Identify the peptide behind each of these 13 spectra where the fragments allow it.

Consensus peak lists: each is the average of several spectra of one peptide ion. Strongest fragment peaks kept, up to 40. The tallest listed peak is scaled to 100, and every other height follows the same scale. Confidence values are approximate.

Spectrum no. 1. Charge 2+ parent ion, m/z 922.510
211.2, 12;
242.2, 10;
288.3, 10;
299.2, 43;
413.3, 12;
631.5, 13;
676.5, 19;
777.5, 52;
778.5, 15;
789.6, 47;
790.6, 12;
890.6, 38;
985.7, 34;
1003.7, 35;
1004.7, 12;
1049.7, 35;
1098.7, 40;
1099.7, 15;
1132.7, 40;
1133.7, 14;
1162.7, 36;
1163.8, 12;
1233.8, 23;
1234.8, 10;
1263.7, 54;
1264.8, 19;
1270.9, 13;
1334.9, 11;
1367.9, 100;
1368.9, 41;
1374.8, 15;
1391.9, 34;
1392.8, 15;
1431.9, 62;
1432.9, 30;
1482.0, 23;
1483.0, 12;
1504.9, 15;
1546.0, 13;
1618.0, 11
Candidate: NLANPTALM(ox)LSAVMLLR, 0.99
Calculated monoisotopic mass: 1843.0060 Da
Backbone bonds with an ion: 9 of 16
Marked peaks: 211.2 -> b2-NH3; 288.3 -> y2; 299.2 -> b3; 413.3 -> b4; 631.5 -> y5; 777.5 -> b8-H2O; 789.6 -> y7; 790.6 -> y7 isotope; 1049.7 -> y9; 1162.7 -> y10; 1163.8 -> y10 isotope; 1233.8 -> y11; 1234.8 -> y11 isotope; 1334.9 -> y12; 1431.9 -> y13; 1432.9 -> y13 isotope; 1546.0 -> y14

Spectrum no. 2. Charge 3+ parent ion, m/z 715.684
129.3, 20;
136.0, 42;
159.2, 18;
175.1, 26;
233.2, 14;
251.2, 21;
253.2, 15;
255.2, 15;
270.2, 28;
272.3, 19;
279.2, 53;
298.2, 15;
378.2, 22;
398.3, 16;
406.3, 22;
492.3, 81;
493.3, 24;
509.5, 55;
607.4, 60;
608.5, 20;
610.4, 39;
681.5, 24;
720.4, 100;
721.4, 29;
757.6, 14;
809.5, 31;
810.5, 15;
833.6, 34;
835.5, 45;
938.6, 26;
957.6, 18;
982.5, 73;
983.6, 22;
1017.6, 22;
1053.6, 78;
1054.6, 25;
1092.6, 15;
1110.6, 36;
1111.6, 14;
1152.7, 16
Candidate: LRQPDAQEN(deam)GW(ox)LLDGYPR, 0.98
Calculated monoisotopic mass: 2144.0287 Da
Backbone bonds with an ion: 14 of 17
Protein match: Adenylate kinase, chloroplastic (ADK1, P43188)
Marked peaks: 175.1 -> y1; 253.2 -> b2-NH3; 255.2 -> y2-NH3; 270.2 -> b2; 272.3 -> y2; 398.3 -> b3; 492.3 -> y4; 493.3 -> y4 isotope; 607.4 -> y5; 608.5 -> y5 isotope; 610.4 -> b5; 681.5 -> b6; 720.4 -> y6; 721.4 -> y6 isotope; 809.5 -> b7; 810.5 -> b7 isotope; 833.6 -> y7; 938.6 -> b8; 1017.6 -> y8-H2O; 1053.6 -> b9; 1054.6 -> b9 isotope; 1092.6 -> y9 or b10-H2O; 1110.6 -> b10; 1111.6 -> b10 isotope

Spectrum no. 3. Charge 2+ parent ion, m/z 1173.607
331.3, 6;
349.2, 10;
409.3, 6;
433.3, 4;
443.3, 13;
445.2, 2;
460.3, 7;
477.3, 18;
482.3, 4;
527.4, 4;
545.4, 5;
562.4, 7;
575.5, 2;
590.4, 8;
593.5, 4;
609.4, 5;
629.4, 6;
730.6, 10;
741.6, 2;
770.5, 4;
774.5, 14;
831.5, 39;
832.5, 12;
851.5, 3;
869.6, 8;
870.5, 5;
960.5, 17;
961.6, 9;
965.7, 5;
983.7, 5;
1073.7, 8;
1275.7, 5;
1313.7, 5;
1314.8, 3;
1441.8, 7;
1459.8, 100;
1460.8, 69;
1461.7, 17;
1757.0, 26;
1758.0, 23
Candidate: LFSLEPTVPSTTIEGPTVQSDK, 0.90
Calculated monoisotopic mass: 2345.2002 Da
Backbone bonds with an ion: 9 of 21
Marked peaks: 349.2 -> y3; 433.3 -> a4; 443.3 -> b4-H2O; 460.3 -> y4-NH3; 477.3 -> y4; 562.4 -> a5; 590.4 -> b5; 629.4 -> y12-H2O++; 730.6 -> y14++; 770.5 -> b7-H2O; 774.5 -> y7; 831.5 -> y8; 832.5 -> y8 isotope; 869.6 -> b8-H2O; 870.5 -> b8-H2O isotope; 960.5 -> y9; 961.6 -> y9 isotope; 1073.7 -> y10; 1275.7 -> y12; 1441.8 -> y14-H2O; 1459.8 -> y14; 1460.8 -> y14 isotope; 1757.0 -> y17; 1758.0 -> y17 isotope

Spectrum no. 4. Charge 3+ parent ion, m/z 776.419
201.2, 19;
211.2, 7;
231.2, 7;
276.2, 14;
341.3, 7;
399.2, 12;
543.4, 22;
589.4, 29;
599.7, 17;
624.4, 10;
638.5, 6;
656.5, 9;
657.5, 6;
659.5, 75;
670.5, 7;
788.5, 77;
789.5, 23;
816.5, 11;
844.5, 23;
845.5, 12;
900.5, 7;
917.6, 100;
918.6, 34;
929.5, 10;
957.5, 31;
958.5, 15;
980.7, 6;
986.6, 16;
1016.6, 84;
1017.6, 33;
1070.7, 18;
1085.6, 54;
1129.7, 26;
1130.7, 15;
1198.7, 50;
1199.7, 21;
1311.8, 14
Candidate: LKPWDM(ox)AAGVLIVEEAGGVVTR, 0.85; or LKPW(ox)DMAAGVLIVEEAGGVVTR, 0.05
Calculated monoisotopic mass: 2326.2355 Da
Backbone bonds with an ion: 10 of 21
Marked peaks (best match): 276.2 -> y2; 543.4 -> b10++; 599.7 -> b11++; 656.5 -> b12++; 659.5 -> y7; 788.5 -> y8; 789.5 -> y8 isotope; 844.5 -> y17++; 900.5 -> y9-NH3; 917.6 -> y9; 918.6 -> y9 isotope; 929.5 -> b8; 986.6 -> b9; 1016.6 -> y10; 1017.6 -> y10 isotope; 1085.6 -> b10; 1129.7 -> y11; 1130.7 -> y11 isotope; 1198.7 -> b11; 1199.7 -> b11 isotope; 1311.8 -> b12

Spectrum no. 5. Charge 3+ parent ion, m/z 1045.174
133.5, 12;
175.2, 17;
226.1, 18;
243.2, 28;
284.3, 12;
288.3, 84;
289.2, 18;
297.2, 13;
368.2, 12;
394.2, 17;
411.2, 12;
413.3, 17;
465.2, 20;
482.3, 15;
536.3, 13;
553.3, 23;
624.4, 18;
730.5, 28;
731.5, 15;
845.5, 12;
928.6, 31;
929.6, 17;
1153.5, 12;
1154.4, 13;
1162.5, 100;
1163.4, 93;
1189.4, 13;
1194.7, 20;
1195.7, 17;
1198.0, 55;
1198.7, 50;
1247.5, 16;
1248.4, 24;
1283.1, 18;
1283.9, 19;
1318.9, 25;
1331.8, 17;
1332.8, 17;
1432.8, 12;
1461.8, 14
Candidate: NQGGAAAAVAPGEETTTFEHSYVDTLLDIR, 0.90
Calculated monoisotopic mass: 3132.5000 Da
Backbone bonds with an ion: 11 of 29
Marked peaks: 175.2 -> y1; 226.1 -> b2-NH3; 243.2 -> b2; 288.3 -> y2; 411.2 -> b5-NH3; 482.3 -> b6-NH3; 553.3 -> b7-NH3; 624.4 -> b8-NH3; 730.5 -> y6; 731.5 -> y6 isotope; 845.5 -> y7; 1162.5 -> y20++; 1194.7 -> y10; 1195.7 -> y10 isotope; 1198.0 -> y21++; 1247.5 -> y22++; 1283.1 -> y23++; 1331.8 -> y11; 1332.8 -> y11 isotope

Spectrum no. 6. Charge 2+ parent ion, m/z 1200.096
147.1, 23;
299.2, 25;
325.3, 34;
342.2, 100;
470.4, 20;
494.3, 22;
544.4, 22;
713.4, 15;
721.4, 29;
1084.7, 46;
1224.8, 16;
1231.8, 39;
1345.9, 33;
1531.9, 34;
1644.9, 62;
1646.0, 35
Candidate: NNIEGNLNANNFDLELEIQPK, 0.90
Calculated monoisotopic mass: 2398.1765 Da
Backbone bonds with an ion: 6 of 20
Marked peaks: 147.1 -> y1; 325.3 -> b3-NH3; 342.2 -> b3; 721.4 -> y12-H2O++; 1084.7 -> y9; 1231.8 -> y10; 1345.9 -> y11; 1644.9 -> y14; 1646.0 -> y14 isotope

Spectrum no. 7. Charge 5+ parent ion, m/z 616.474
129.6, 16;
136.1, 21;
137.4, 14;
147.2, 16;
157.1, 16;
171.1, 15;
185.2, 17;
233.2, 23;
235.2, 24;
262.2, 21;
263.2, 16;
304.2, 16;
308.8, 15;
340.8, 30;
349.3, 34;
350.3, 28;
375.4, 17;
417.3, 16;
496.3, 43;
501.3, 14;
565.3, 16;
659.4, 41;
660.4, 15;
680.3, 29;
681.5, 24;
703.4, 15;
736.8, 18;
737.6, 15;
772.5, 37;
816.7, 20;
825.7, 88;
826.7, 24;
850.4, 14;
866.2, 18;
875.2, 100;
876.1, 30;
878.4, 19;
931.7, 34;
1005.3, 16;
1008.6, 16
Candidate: M(ox)RM(ox)NDSTSDFIVC(cam)QTHDHVLYFSDK, 0.99
Calculated monoisotopic mass: 3077.3317 Da
Backbone bonds with an ion: 14 of 24
Marked peaks: 136.1 -> Imm-Y; 147.2 -> y1; 262.2 -> y2; 304.2 -> b2; 340.8 -> b5++; 349.3 -> y3; 496.3 -> y4; 565.3 -> b4; 659.4 -> y5; 660.4 -> y5 isotope; 680.3 -> b5; 772.5 -> y6; 825.7 -> y13++; 850.4 -> b7-H2O or b14-H2O++; 866.2 -> y14-H2O++; 875.2 -> y14++; 931.7 -> y15++; 1005.3 -> y16++; 1008.6 -> y8

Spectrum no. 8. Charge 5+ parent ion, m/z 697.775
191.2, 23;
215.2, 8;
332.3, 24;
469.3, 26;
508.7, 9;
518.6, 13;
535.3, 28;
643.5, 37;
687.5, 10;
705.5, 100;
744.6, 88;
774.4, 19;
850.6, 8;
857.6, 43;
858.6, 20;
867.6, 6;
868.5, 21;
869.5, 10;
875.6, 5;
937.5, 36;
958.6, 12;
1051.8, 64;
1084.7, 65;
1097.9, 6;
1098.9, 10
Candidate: PHDGQAVYSVAFLTAPERPNHINLITAGLLNR, 0.60; or none of these, 0.40
Marked peaks: 332.3 -> b3-H2O; 469.3 -> b9-H2O++; 535.3 -> b5; 643.5 -> y6; 687.5 -> b7-H2O; 705.5 -> b7; 744.6 -> y7; 850.6 -> b8-H2O; 857.6 -> y8; 858.6 -> y8 isotope; 868.5 -> b8; 869.5 -> b8 isotope; 937.5 -> b9-H2O; 1084.7 -> y10

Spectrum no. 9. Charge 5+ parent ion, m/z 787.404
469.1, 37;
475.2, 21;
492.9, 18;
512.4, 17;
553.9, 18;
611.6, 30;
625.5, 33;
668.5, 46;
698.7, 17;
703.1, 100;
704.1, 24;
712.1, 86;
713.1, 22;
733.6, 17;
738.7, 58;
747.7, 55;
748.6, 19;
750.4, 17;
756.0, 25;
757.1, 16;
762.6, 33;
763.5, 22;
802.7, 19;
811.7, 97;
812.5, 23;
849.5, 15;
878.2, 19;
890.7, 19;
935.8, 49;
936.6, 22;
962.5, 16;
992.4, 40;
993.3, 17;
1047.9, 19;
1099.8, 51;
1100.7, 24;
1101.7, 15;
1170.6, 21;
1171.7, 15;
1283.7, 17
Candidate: RELLLHQESDNSAQLSQIDTEQ(deam)LLAHLVETEMIK, 0.50; or RELLLHQESDN(deam)SAQLSQIDTEQLLAHLVETEMIK, 0.15; or RELLLHQESDNSAQ(deam)LSQIDTEQLLAHLVETEMIK, 0.15; or RELLLHQESDNSAQLSQ(deam)IDTEQLLAHLVETEMIK, 0.10
Marked peaks (best match): 512.4 -> b4; 553.9 -> b9++; 611.6 -> b10++; 625.5 -> b5; 668.5 -> b11++; 712.1 -> b12++; 747.7 -> b13++; 750.4 -> y6; 762.6 -> b6; 811.7 -> b14++; 849.5 -> y7; 890.7 -> b7; 962.5 -> y8; 992.4 -> y17++; 1047.9 -> y18-H2O++; 1099.8 -> y9; 1100.7 -> y9 isotope; 1170.6 -> y10; 1171.7 -> y10 isotope; 1283.7 -> y11

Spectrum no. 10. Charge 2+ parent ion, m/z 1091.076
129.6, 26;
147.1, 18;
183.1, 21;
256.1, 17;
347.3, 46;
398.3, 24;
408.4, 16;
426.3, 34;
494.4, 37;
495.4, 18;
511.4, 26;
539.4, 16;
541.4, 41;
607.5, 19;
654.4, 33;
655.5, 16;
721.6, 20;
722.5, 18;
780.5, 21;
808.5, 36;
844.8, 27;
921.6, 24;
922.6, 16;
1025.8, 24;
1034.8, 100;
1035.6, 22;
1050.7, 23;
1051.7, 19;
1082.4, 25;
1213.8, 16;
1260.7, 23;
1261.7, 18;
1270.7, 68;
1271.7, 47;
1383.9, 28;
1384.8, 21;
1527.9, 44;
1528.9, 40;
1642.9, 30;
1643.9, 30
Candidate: LPGTGLDGSLGYELSNLFSLK, 0.99
Calculated monoisotopic mass: 2180.1365 Da
Backbone bonds with an ion: 15 of 20
Marked peaks: 147.1 -> y1; 183.1 -> a2; 347.3 -> y3; 398.3 -> a5; 408.4 -> b5-H2O; 426.3 -> b5; 494.4 -> y4; 511.4 -> a6; 539.4 -> b6; 607.5 -> y5; 654.4 -> b7; 655.5 -> b7 isotope; 721.6 -> y6; 780.5 -> b9-H2O; 808.5 -> y7; 921.6 -> y8; 922.6 -> y8 isotope; 1025.8 -> y20-H2O++; 1034.8 -> y20++; 1050.7 -> y9; 1051.7 -> y9 isotope; 1082.4 -> prec-H2O++; 1213.8 -> y10; 1260.7 -> b13; 1261.7 -> b13 isotope; 1270.7 -> y11; 1271.7 -> y11 isotope; 1383.9 -> y12; 1384.8 -> y12 isotope; 1527.9 -> y14; 1528.9 -> y14 isotope; 1642.9 -> y15; 1643.9 -> y15 isotope

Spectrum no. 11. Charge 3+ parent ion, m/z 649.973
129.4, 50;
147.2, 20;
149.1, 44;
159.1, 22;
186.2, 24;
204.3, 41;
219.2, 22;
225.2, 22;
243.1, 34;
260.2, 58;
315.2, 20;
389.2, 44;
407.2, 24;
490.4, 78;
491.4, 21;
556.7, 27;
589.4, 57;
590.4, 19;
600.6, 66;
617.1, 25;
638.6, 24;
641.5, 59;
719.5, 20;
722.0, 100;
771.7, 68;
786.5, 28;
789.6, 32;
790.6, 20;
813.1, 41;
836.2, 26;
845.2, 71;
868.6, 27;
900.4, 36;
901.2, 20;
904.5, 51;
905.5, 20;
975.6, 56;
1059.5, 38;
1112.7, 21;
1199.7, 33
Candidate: MQM(ox)VGWSHADSIVTGQGK, 0.99
Calculated monoisotopic mass: 1946.8979 Da
Backbone bonds with an ion: 13 of 17
Marked peaks: 147.2 -> y1; 159.1 -> Imm-W; 186.2 -> y2-H2O; 204.3 -> y2; 243.1 -> b2-NH3; 260.2 -> b2; 315.2 -> y3-NH3; 389.2 -> y4; 407.2 -> b3; 490.4 -> y5; 491.4 -> y5 isotope; 556.7 -> y11++; 589.4 -> y6; 590.4 -> y6 isotope; 600.6 -> y12++; 722.0 -> y14++; 771.7 -> y15++; 789.6 -> y8; 790.6 -> y8 isotope; 845.2 -> y16++; 904.5 -> y9; 905.5 -> y9 isotope; 975.6 -> y10; 1112.7 -> y11; 1199.7 -> y12

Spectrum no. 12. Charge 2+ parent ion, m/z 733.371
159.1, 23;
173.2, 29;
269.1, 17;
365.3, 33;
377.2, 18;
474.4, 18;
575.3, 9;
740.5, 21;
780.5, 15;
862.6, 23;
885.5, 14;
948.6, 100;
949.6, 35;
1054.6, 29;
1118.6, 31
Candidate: LSFGLSGPNEVAM(ox)K, 0.60; or none of these, 0.40
Marked peaks: 173.2 -> a2; 365.3 -> y3; 377.2 -> a4; 575.3 -> y5-H2O; 948.6 -> y9; 949.6 -> y9 isotope; 1118.6 -> y11

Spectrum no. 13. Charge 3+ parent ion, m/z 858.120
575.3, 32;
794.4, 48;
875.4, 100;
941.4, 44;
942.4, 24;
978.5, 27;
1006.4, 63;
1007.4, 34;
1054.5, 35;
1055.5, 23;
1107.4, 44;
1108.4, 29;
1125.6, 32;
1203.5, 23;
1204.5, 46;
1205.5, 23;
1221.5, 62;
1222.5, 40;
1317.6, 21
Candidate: LAPLVQAGLDFLLNTMNDANSQVK, 0.90
Calculated monoisotopic mass: 2571.3367 Da
Backbone bonds with an ion: 7 of 23
Marked peaks: 575.3 -> y5; 875.4 -> y8; 978.5 -> b10; 1006.4 -> y9; 1007.4 -> y9 isotope; 1107.4 -> y10; 1108.4 -> y10 isotope; 1125.6 -> b11; 1203.5 -> y11-H2O; 1204.5 -> y11-NH3 or b23-H2O++; 1221.5 -> y11; 1222.5 -> y11 isotope; 1317.6 -> y12-NH3

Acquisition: Taxon: Zea mays. How were the ions fragmented? By HCD. Fragment masses are of low resolution, good to about 0.5 m/z.